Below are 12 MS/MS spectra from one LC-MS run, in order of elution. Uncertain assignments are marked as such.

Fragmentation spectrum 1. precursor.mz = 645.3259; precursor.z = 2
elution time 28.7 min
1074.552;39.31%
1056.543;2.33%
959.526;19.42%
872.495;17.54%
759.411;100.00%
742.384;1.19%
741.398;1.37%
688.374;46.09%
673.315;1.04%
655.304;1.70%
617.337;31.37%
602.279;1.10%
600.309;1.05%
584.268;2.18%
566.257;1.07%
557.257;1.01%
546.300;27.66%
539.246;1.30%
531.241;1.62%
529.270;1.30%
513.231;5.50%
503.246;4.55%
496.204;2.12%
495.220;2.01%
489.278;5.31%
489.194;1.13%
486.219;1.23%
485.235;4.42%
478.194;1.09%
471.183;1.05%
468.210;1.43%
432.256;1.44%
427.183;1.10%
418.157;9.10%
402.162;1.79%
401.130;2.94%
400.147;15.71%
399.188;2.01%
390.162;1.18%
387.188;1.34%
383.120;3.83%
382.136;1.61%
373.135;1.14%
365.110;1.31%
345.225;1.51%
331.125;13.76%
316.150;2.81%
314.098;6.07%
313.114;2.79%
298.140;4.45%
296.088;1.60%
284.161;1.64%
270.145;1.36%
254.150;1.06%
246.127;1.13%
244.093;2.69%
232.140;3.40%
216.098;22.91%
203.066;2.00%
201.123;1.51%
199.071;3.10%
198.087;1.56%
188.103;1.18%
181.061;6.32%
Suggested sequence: SQDSIAAAGGSIGR
Chance of being right: 99%
Elemental formula: C51H88N18O21; Theoretical neutral mass: 1288.6371 Da
Assignments:
1074.552;39.31% y12
1056.543;2.33% y12-H2O
959.526;19.42% y11
872.495;17.54% y10
759.411;100.00% y9
742.384;1.19% y9-NH3
741.398;1.37% y9-H2O
688.374;46.09% y8
673.315;1.04% b7
655.304;1.70% b7-H2O
617.337;31.37% y7
602.279;1.10% b6
600.309;1.05% y7-NH3
584.268;2.18% b6-H2O
566.257;1.07% ?
557.257;1.01% ?
546.300;27.66% y6
539.246;1.30% ?
531.241;1.62% b5
529.270;1.30% y6-NH3
513.231;5.50% b5-H2O
503.246;4.55% a5
496.204;2.12% ?
495.220;2.01% ?
489.278;5.31% y5
489.194;1.13% ?
486.219;1.23% ?
485.235;4.42% ?
478.194;1.09% ?
471.183;1.05% ?
468.210;1.43% ?
432.256;1.44% y4
427.183;1.10% ?
418.157;9.10% b4
402.162;1.79% ?
401.130;2.94% b4-NH3
400.147;15.71% b4-H2O
399.188;2.01% ?
390.162;1.18% a4
387.188;1.34% DSIA internal
383.120;3.83% ?
382.136;1.61% ?
373.135;1.14% ?
365.110;1.31% ?
345.225;1.51% y3
331.125;13.76% b3
316.150;2.81% DSI internal
314.098;6.07% b3-NH3
313.114;2.79% b3-H2O
298.140;4.45% DSI-H2O internal
296.088;1.60% ?
284.161;1.64% ?
270.145;1.36% ?
254.150;1.06% ?
246.127;1.13% ?
244.093;2.69% QD internal
232.140;3.40% y2
216.098;22.91% b2
203.066;2.00% DS internal
201.123;1.51% SI internal
199.071;3.10% b2-NH3
198.087;1.56% b2-H2O
188.103;1.18% a2
181.061;6.32% ?

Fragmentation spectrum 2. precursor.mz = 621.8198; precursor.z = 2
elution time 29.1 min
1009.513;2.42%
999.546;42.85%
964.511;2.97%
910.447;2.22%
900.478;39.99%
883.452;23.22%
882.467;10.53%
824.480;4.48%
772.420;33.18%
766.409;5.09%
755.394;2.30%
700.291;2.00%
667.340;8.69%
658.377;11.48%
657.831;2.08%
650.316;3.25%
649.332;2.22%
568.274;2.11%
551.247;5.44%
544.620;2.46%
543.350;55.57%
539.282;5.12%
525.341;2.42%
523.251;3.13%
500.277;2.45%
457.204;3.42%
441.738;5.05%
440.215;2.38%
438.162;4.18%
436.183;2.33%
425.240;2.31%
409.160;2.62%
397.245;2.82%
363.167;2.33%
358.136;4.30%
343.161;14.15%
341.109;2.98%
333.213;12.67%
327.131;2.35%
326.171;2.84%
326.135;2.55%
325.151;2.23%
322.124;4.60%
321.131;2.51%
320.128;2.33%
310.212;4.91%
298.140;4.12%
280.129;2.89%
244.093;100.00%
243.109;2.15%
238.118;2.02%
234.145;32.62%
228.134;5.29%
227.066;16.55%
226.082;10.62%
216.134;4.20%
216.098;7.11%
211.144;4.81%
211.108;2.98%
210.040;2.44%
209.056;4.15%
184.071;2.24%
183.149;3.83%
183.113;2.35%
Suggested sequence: DQVQNDPLVSK
Chance of being right: 99%
Elemental formula: C52H87N15O20; Theoretical neutral mass: 1241.6252 Da
Assignments:
1009.513;2.42% ?
999.546;42.85% y9
964.511;2.97% ?
910.447;2.22% ?
900.478;39.99% y8
883.452;23.22% y8-NH3
882.467;10.53% y8-H2O
824.480;4.48% ?
772.420;33.18% y7
766.409;5.09% ?
755.394;2.30% y7-NH3
700.291;2.00% b6
667.340;8.69% ?
658.377;11.48% y6
657.831;2.08% ?
650.316;3.25% ?
649.332;2.22% ?
568.274;2.11% ?
551.247;5.44% ?
544.620;2.46% ?
543.350;55.57% y5
539.282;5.12% ?
525.341;2.42% y5-H2O
523.251;3.13% ?
500.277;2.45% y9²⁺
457.204;3.42% VQND internal
441.738;5.05% y8-H2O²⁺
440.215;2.38% NDPL internal
438.162;4.18% ?
436.183;2.33% ?
425.240;2.31% DPLV internal
409.160;2.62% ?
397.245;2.82% PLVS internal
363.167;2.33% ?
358.136;4.30% QND internal
343.161;14.15% b3
341.109;2.98% ?
333.213;12.67% y3
327.131;2.35% NDP internal
326.171;2.84% DPL internal
326.135;2.55% b3-NH3
325.151;2.23% b3-H2O
322.124;4.60% ?
321.131;2.51% ?
320.128;2.33% ?
310.212;4.91% PLV internal
298.140;4.12% ?
280.129;2.89% ?
244.093;100.00% b2
243.109;2.15% QN internal
238.118;2.02% ?
234.145;32.62% y2
228.134;5.29% QV internal
227.066;16.55% b2-NH3
226.082;10.62% b2-H2O
216.134;4.20% y2-H2O
216.098;7.11% a2
211.144;4.81% PL internal
211.108;2.98% ?
210.040;2.44% ?
209.056;4.15% ?
184.071;2.24% ?
183.149;3.83% PL-CO internal
183.113;2.35% ?

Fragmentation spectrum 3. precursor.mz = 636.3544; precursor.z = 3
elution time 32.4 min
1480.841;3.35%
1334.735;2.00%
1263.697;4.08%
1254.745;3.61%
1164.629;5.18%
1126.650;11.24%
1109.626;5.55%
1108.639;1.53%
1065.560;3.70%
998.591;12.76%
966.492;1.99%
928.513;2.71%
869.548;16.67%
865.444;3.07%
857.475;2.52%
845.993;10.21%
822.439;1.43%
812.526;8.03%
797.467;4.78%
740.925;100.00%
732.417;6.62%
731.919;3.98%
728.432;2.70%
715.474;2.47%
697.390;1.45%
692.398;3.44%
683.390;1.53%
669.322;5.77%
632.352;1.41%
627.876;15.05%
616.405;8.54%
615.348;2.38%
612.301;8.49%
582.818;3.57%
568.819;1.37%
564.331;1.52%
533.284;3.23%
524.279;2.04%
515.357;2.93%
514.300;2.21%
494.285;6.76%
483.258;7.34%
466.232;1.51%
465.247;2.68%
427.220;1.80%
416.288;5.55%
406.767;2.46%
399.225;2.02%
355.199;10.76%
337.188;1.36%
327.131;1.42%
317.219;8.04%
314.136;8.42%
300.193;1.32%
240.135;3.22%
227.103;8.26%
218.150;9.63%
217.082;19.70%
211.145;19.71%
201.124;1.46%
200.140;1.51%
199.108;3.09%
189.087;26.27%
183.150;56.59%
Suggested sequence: SEPIPEKQEGPVTVVVAK
Chance of being right: 99%
Elemental formula: C85H143N21O28; Theoretical neutral mass: 1906.0411 Da
Assignments:
1480.841;3.35% y14
1334.735;2.00% ?
1263.697;4.08% ?
1254.745;3.61% y12
1164.629;5.18% ?
1126.650;11.24% y11
1109.626;5.55% y11-NH3
1108.639;1.53% y11-H2O
1065.560;3.70% ?
998.591;12.76% y10
966.492;1.99% ?
928.513;2.71% ?
869.548;16.67% y9
865.444;3.07% ?
857.475;2.52% ?
845.993;10.21% y16²⁺
822.439;1.43% ?
812.526;8.03% y8
797.467;4.78% y15²⁺
740.925;100.00% y14²⁺
732.417;6.62% y14-NH3²⁺
731.919;3.98% y14-H2O²⁺
728.432;2.70% ?
715.474;2.47% y7
697.390;1.45% ?
692.398;3.44% y13²⁺
683.390;1.53% y13-H2O²⁺
669.322;5.77% PEKQEG internal
632.352;1.41% ?
627.876;15.05% y12²⁺
616.405;8.54% y6
615.348;2.38% ?
612.301;8.49% PEKQE internal
582.818;3.57% ?
568.819;1.37% ?
564.331;1.52% y16³⁺
533.284;3.23% ?
524.279;2.04% ?
515.357;2.93% y5
514.300;2.21% ?
494.285;6.76% ?
483.258;7.34% PEKQ internal
466.232;1.51% ?
465.247;2.68% ?
427.220;1.80% b4
416.288;5.55% y4
406.767;2.46% y8²⁺
399.225;2.02% a4
355.199;10.76% PEK internal
337.188;1.36% PEK-H2O internal
327.131;1.42% ?
317.219;8.04% y3
314.136;8.42% b3
300.193;1.32% y3-NH3
240.135;3.22% ?
227.103;8.26% EP internal
218.150;9.63% y2
217.082;19.70% b2
211.145;19.71% PI internal
201.124;1.46% y2-NH3
200.140;1.51% y2-H2O
199.108;3.09% EP-CO internal
189.087;26.27% a2
183.150;56.59% PI-CO internal

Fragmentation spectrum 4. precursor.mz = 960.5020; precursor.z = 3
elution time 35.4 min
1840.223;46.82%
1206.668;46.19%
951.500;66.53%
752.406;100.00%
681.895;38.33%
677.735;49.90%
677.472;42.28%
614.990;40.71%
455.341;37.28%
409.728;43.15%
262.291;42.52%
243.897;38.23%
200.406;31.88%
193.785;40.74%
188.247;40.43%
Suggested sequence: LAEGFVQTAPAEKETTAIAAQPATGGPPR
Chance of being right: 60%
Assignments:
1840.223;46.82% ?
1206.668;46.19% y13
951.500;66.53% y10
752.406;100.00% y8
681.895;38.33% ?
677.735;49.90% ?
677.472;42.28% ?
614.990;40.71% ?
455.341;37.28% ?
409.728;43.15% ?
262.291;42.52% ?
243.897;38.23% ?
200.406;31.88% ?
193.785;40.74% ?
188.247;40.43% ?

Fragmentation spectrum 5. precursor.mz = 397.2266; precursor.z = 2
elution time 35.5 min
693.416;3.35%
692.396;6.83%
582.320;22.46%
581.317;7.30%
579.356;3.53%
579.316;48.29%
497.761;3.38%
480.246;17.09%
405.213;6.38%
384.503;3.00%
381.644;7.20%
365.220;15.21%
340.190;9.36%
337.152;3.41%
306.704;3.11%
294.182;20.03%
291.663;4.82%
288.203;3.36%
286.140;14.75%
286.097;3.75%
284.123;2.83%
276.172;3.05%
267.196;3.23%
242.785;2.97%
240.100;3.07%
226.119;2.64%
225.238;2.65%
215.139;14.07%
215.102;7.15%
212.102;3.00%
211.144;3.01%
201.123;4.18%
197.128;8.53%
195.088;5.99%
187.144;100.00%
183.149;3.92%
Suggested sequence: TLVDAFK
Chance of being right: 99%
Elemental formula: C37H60N8O11; Theoretical neutral mass: 792.4382 Da
Assignments:
693.416;3.35% ?
692.396;6.83% y6
582.320;22.46% ?
581.317;7.30% ?
579.356;3.53% ?
579.316;48.29% y5
497.761;3.38% ?
480.246;17.09% y4
405.213;6.38% ?
384.503;3.00% ?
381.644;7.20% ?
365.220;15.21% y3
340.190;9.36% ?
337.152;3.41% ?
306.704;3.11% ?
294.182;20.03% y2
291.663;4.82% ?
288.203;3.36% ?
286.140;14.75% VDA internal
286.097;3.75% ?
284.123;2.83% ?
276.172;3.05% y2-H2O
267.196;3.23% ?
242.785;2.97% ?
240.100;3.07% ?
226.119;2.64% ?
225.238;2.65% ?
215.139;14.07% b2
215.102;7.15% VD internal
212.102;3.00% ?
211.144;3.01% ?
201.123;4.18% ?
197.128;8.53% b2-H2O
195.088;5.99% ?
187.144;100.00% a2
183.149;3.92% ?

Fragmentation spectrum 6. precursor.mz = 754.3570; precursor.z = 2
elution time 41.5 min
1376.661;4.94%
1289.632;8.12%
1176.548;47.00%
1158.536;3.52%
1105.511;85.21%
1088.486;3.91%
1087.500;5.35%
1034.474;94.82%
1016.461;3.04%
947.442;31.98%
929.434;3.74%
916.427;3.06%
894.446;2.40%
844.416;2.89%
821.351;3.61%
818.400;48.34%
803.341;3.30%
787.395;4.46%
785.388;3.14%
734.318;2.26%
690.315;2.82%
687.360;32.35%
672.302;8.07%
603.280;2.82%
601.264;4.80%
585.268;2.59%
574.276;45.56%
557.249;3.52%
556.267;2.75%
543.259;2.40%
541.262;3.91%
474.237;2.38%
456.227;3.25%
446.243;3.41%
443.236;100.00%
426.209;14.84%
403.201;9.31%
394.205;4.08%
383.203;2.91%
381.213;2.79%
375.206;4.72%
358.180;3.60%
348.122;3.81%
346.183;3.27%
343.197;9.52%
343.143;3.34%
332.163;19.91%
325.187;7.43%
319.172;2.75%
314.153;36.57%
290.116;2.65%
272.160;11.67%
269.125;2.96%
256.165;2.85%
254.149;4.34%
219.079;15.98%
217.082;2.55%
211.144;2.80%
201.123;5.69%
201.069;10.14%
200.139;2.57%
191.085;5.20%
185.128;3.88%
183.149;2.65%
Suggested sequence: MSLAASEMLMPGNR
Chance of being right: 99%
Elemental formula: C61H106N18O20S3; Theoretical neutral mass: 1506.6993 Da
Assignments:
1376.661;4.94% y13
1289.632;8.12% y12
1176.548;47.00% y11
1158.536;3.52% y11-H2O
1105.511;85.21% y10
1088.486;3.91% y10-NH3
1087.500;5.35% y10-H2O
1034.474;94.82% y9
1016.461;3.04% y9-H2O
947.442;31.98% y8
929.434;3.74% y8-H2O
916.427;3.06% b9-H2O
894.446;2.40% ?
844.416;2.89% ?
821.351;3.61% b8
818.400;48.34% y7
803.341;3.30% b8-H2O
787.395;4.46% ?
785.388;3.14% ?
734.318;2.26% ?
690.315;2.82% b7
687.360;32.35% y6
672.302;8.07% b7-H2O
603.280;2.82% ?
601.264;4.80% ?
585.268;2.59% ?
574.276;45.56% y5
557.249;3.52% y5-NH3
556.267;2.75% ?
543.259;2.40% b6-H2O
541.262;3.91% ?
474.237;2.38% b5
456.227;3.25% b5-H2O
446.243;3.41% a5
443.236;100.00% y4
426.209;14.84% y4-NH3
403.201;9.31% b4
394.205;4.08% ?
383.203;2.91% ?
381.213;2.79% ?
375.206;4.72% a4
358.180;3.60% ?
348.122;3.81% SEM internal
346.183;3.27% y3
343.197;9.52% SLAA internal
343.143;3.34% ?
332.163;19.91% b3
325.187;7.43% ?
319.172;2.75% ?
314.153;36.57% b3-H2O
290.116;2.65% ?
272.160;11.67% SLA internal
269.125;2.96% PGN internal
256.165;2.85% LAA internal
254.149;4.34% SLA-H2O internal
219.079;15.98% b2
217.082;2.55% SE internal
211.144;2.80% ?
201.123;5.69% SL internal
201.069;10.14% b2-H2O
200.139;2.57% ?
191.085;5.20% a2
185.128;3.88% LA internal
183.149;2.65% ?

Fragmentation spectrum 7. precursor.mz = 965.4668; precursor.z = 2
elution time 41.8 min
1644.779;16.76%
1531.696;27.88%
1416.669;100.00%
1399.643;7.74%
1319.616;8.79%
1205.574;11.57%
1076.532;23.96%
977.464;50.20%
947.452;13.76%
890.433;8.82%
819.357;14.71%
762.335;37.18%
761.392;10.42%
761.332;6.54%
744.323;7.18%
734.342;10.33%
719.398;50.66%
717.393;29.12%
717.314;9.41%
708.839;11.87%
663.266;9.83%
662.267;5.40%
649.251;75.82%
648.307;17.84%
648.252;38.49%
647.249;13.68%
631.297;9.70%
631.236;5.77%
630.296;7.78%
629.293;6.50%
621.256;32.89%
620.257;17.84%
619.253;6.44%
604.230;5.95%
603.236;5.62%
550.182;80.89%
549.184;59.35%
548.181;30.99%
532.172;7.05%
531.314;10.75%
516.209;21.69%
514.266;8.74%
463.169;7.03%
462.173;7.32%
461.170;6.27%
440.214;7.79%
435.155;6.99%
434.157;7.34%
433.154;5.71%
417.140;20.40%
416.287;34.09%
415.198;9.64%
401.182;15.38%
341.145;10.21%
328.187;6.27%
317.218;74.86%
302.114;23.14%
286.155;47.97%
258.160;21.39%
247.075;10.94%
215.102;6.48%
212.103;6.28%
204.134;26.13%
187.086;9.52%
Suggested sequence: VWLDPNEVSEISNANSR
Chance of being right: 99%
Elemental formula: C82H128N24O30; Theoretical neutral mass: 1928.9228 Da
Assignments:
1644.779;16.76% y15
1531.696;27.88% y14
1416.669;100.00% y13
1399.643;7.74% y13-NH3
1319.616;8.79% y12
1205.574;11.57% y11
1076.532;23.96% y10
977.464;50.20% y9
947.452;13.76% ?
890.433;8.82% y8
819.357;14.71% ?
762.335;37.18% ?
761.392;10.42% y7
761.332;6.54% ?
744.323;7.18% ?
734.342;10.33% ?
719.398;50.66% ?
717.393;29.12% ?
717.314;9.41% ?
708.839;11.87% y13²⁺
663.266;9.83% ?
662.267;5.40% ?
649.251;75.82% ?
648.307;17.84% y6
648.252;38.49% ?
647.249;13.68% ?
631.297;9.70% ?
631.236;5.77% ?
630.296;7.78% y6-H2O
629.293;6.50% ?
621.256;32.89% ?
620.257;17.84% ?
619.253;6.44% ?
604.230;5.95% ?
603.236;5.62% ?
550.182;80.89% ?
549.184;59.35% ?
548.181;30.99% ?
532.172;7.05% ?
531.314;10.75% ?
516.209;21.69% ?
514.266;8.74% b4
463.169;7.03% ?
462.173;7.32% ?
461.170;6.27% ?
440.214;7.79% LDPN internal
435.155;6.99% ?
434.157;7.34% ?
433.154;5.71% ?
417.140;20.40% ?
416.287;34.09% ?
415.198;9.64% WLD internal
401.182;15.38% ?
341.145;10.21% PNE internal
328.187;6.27% ?
317.218;74.86% ?
302.114;23.14% ?
286.155;47.97% b2
258.160;21.39% a2
247.075;10.94% ?
215.102;6.48% ?
212.103;6.28% ?
204.134;26.13% ?
187.086;9.52% ?

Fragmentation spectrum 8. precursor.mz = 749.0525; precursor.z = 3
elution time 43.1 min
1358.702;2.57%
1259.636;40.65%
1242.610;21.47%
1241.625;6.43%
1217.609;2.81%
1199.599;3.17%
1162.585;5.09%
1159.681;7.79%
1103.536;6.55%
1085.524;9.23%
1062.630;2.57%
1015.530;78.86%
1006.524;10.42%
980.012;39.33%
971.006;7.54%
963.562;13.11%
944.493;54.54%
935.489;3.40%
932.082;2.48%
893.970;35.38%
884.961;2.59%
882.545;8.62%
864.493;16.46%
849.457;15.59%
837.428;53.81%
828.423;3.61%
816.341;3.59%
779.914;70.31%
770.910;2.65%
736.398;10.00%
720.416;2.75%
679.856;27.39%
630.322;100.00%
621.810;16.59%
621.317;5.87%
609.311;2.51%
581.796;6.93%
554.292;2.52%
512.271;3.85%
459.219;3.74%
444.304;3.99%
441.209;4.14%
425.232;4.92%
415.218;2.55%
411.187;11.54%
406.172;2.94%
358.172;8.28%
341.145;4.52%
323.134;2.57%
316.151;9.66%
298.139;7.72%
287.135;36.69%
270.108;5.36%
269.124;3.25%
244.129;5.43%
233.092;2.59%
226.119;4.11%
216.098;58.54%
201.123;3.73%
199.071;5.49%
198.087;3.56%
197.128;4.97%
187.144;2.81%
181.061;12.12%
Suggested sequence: SQAATLDSLVPPTDEFELRR
Chance of being right: 99%
Elemental formula: C97H157N27O34; Theoretical neutral mass: 2244.1386 Da
Assignments:
1358.702;2.57% y11
1259.636;40.65% y10
1242.610;21.47% y10-NH3
1241.625;6.43% y10-H2O
1217.609;2.81% ?
1199.599;3.17% ?
1162.585;5.09% y9
1159.681;7.79% ?
1103.536;6.55% ?
1085.524;9.23% ?
1062.630;2.57% ?
1015.530;78.86% y18²⁺
1006.524;10.42% y18-H2O²⁺
980.012;39.33% y17²⁺
971.006;7.54% y17-H2O²⁺
963.562;13.11% ?
944.493;54.54% y16²⁺
935.489;3.40% y16-H2O²⁺
932.082;2.48% ?
893.970;35.38% y15²⁺
884.961;2.59% y15-H2O²⁺
882.545;8.62% ?
864.493;16.46% ?
849.457;15.59% y6
837.428;53.81% y14²⁺
828.423;3.61% y14-H2O²⁺
816.341;3.59% ?
779.914;70.31% y13²⁺
770.910;2.65% y13-H2O²⁺
736.398;10.00% y12²⁺
720.416;2.75% y5
679.856;27.39% y11²⁺
630.322;100.00% y10²⁺
621.810;16.59% y10-NH3²⁺
621.317;5.87% y10-H2O²⁺
609.311;2.51% ?
581.796;6.93% y9²⁺
554.292;2.52% b6-H2O
512.271;3.85% ?
459.219;3.74% b5
444.304;3.99% y3
441.209;4.14% b5-H2O
425.232;4.92% y6²⁺
415.218;2.55% DSLV internal
411.187;11.54% PPTD internal
406.172;2.94% ?
358.172;8.28% b4
341.145;4.52% b4-NH3
323.134;2.57% ?
316.151;9.66% LDS internal
298.139;7.72% LDS-H2O internal
287.135;36.69% b3
270.108;5.36% b3-NH3
269.124;3.25% b3-H2O
244.129;5.43% AAT internal
233.092;2.59% ?
226.119;4.11% AAT-H2O internal
216.098;58.54% b2
201.123;3.73% SL internal
199.071;5.49% b2-NH3
198.087;3.56% b2-H2O
197.128;4.97% VP internal
187.144;2.81% ?
181.061;12.12% ?

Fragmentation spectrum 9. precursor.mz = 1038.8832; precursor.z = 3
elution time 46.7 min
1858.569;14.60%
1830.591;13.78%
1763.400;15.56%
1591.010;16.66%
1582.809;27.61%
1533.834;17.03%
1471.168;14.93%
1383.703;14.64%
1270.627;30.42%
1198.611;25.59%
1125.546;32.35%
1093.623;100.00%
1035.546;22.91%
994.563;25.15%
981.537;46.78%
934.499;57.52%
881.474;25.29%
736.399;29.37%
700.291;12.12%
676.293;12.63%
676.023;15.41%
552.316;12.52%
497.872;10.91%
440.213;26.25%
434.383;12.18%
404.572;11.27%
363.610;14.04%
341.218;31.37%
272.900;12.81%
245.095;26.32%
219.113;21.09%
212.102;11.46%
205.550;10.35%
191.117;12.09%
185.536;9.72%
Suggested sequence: SISTLHIELVPAGVDPSSLYTPTPSPNPPK
Chance of being right: 90%
Elemental formula: C141H224N34O45; Theoretical neutral mass: 3113.6285 Da
Assignments:
1858.569;14.60% ?
1830.591;13.78% ?
1763.400;15.56% ?
1591.010;16.66% ?
1582.809;27.61% y15
1533.834;17.03% ?
1471.168;14.93% ?
1383.703;14.64% ?
1270.627;30.42% ?
1198.611;25.59% y11
1125.546;32.35% ?
1093.623;100.00% b10
1035.546;22.91% y10
994.563;25.15% b9
981.537;46.78% ?
934.499;57.52% y9
881.474;25.29% b8
736.399;29.37% y7
700.291;12.12% ?
676.293;12.63% ?
676.023;15.41% ?
552.316;12.52% y5
497.872;10.91% ?
440.213;26.25% PAGVD internal
434.383;12.18% ?
404.572;11.27% ?
363.610;14.04% ?
341.218;31.37% y3
272.900;12.81% ?
245.095;26.32% ?
219.113;21.09% ?
212.102;11.46% PN internal
205.550;10.35% ?
191.117;12.09% ?
185.536;9.72% ?

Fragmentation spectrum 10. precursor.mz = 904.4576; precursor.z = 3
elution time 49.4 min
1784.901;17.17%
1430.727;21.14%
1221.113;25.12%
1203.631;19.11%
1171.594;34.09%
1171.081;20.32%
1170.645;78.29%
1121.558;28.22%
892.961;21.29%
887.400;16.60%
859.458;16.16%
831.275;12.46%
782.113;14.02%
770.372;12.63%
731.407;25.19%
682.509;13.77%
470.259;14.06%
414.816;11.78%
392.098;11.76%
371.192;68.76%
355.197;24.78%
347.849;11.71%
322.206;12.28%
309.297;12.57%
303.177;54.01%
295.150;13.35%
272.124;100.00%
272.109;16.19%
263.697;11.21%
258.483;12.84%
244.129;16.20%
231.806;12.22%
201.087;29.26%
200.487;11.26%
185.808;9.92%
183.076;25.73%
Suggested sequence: (+42.01)-SAAVVNVDEPEKMEPTLQSILDQR
Chance of being right: 90%
Elemental formula: C115H191N31O42S; Theoretical neutral mass: 2710.3484 Da
Assignments:
1784.901;17.17% y15
1430.727;21.14% y12
1221.113;25.12% ?
1203.631;19.11% ?
1171.594;34.09% ?
1171.081;20.32% y20²⁺
1170.645;78.29% y10
1121.558;28.22% y19²⁺
892.961;21.29% y15²⁺
887.400;16.60% ?
859.458;16.16% y7
831.275;12.46% ?
782.113;14.02% ?
770.372;12.63% ?
731.407;25.19% y6
682.509;13.77% ?
470.259;14.06% b5
414.816;11.78% ?
392.098;11.76% ?
371.192;68.76% b4
355.197;24.78% PEK internal
347.849;11.71% ?
322.206;12.28% ?
309.297;12.57% ?
303.177;54.01% y2
295.150;13.35% ?
272.124;100.00% b3
272.109;16.19% ?
263.697;11.21% ?
258.483;12.84% ?
244.129;16.20% a3
231.806;12.22% ?
201.087;29.26% b2
200.487;11.26% ?
185.808;9.92% ?
183.076;25.73% b2-H2O

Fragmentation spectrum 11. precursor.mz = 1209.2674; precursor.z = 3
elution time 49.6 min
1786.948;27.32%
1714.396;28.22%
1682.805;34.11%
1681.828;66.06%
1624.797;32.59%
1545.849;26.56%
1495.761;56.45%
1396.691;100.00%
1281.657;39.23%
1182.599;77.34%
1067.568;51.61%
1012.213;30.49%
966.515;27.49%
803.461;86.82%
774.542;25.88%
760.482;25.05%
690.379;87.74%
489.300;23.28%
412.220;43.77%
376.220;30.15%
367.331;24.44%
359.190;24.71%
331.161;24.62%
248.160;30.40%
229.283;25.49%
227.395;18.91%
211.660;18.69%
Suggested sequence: TAASVGPAAGPSGVSTTGFGTGLGEVDVDTYLSNLQTK
Chance of being right: 90%
Elemental formula: C156H249N41O58; Theoretical neutral mass: 3624.7795 Da
Assignments:
1786.948;27.32% ?
1714.396;28.22% ?
1682.805;34.11% y35-H2O²⁺
1681.828;66.06% y15
1624.797;32.59% y14
1545.849;26.56% ?
1495.761;56.45% y13
1396.691;100.00% y12
1281.657;39.23% y11
1182.599;77.34% y10
1067.568;51.61% y9
1012.213;30.49% ?
966.515;27.49% y8
803.461;86.82% y7
774.542;25.88% ?
760.482;25.05% ?
690.379;87.74% y6
489.300;23.28% y4
412.220;43.77% b5-H2O
376.220;30.15% y3
367.331;24.44% ?
359.190;24.71% y3-NH3
331.161;24.62% b4
248.160;30.40% y2
229.283;25.49% ?
227.395;18.91% ?
211.660;18.69% ?

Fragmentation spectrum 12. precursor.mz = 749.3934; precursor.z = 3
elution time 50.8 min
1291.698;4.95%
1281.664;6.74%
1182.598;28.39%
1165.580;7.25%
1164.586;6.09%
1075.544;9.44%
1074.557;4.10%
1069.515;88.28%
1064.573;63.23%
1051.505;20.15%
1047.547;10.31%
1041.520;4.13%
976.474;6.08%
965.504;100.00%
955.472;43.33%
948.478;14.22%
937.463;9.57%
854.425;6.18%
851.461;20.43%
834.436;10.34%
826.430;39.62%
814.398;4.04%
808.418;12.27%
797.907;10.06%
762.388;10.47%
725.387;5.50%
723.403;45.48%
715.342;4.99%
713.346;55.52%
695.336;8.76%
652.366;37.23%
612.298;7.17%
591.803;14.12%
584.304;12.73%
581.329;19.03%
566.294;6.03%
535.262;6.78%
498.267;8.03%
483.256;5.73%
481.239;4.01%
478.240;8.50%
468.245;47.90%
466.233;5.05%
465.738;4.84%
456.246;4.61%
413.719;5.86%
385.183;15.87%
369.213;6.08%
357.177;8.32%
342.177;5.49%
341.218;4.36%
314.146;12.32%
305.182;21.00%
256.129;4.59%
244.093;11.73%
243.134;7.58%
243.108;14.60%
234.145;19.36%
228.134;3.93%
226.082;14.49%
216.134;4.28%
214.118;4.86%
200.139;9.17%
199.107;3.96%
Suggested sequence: TPGLSGAELENIVNQAAIYASK
Chance of being right: 75%
Close rivals: PTGLSGAELENIVNQAAIYASK 25%
Assignments (first sequence):
1291.698;4.95% y12
1281.664;6.74% b13
1182.598;28.39% b12
1165.580;7.25% b12-NH3
1164.586;6.09% b12-H2O
1075.544;9.44% ?
1074.557;4.10% ?
1069.515;88.28% b11
1064.573;63.23% y10
1051.505;20.15% b11-H2O
1047.547;10.31% y10-NH3
1041.520;4.13% a11
976.474;6.08% ?
965.504;100.00% y9
955.472;43.33% b10
948.478;14.22% y9-NH3
937.463;9.57% b10-H2O
854.425;6.18% ?
851.461;20.43% y8
834.436;10.34% y8-NH3
826.430;39.62% b9
814.398;4.04% ?
808.418;12.27% b9-H2O
797.907;10.06% ?
762.388;10.47% ?
725.387;5.50% ?
723.403;45.48% y7
715.342;4.99% ?
713.346;55.52% b8
695.336;8.76% b8-H2O
652.366;37.23% y6
612.298;7.17% ?
591.803;14.12% ?
584.304;12.73% b7
581.329;19.03% y5
566.294;6.03% b7-H2O
535.262;6.78% ?
498.267;8.03% ?
483.256;5.73% y9²⁺
481.239;4.01% ?
478.240;8.50% ?
468.245;47.90% y4
466.233;5.05% ?
465.738;4.84% ?
456.246;4.61% b5
413.719;5.86% ?
385.183;15.87% NQAA internal
369.213;6.08% b4
357.177;8.32% LEN internal
342.177;5.49% VNQ internal
341.218;4.36% a4
314.146;12.32% NQA internal
305.182;21.00% y3
256.129;4.59% b3
244.093;11.73% EN internal
243.134;7.58% EL internal
243.108;14.60% NQ internal
234.145;19.36% y2
228.134;3.93% a3
226.082;14.49% EN-H2O internal
216.134;4.28% y2-H2O
214.118;4.86% VN internal
200.139;9.17% ?
199.107;3.96% b2

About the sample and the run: Derived from Thermochaetoides thermophila. Sample details: material: purified mitochondrial complex I. Proteolysis was carried out with trypsin. The mass spectrometer used was Orbitrap Fusion Lumos, with HCD as the fragmentation method.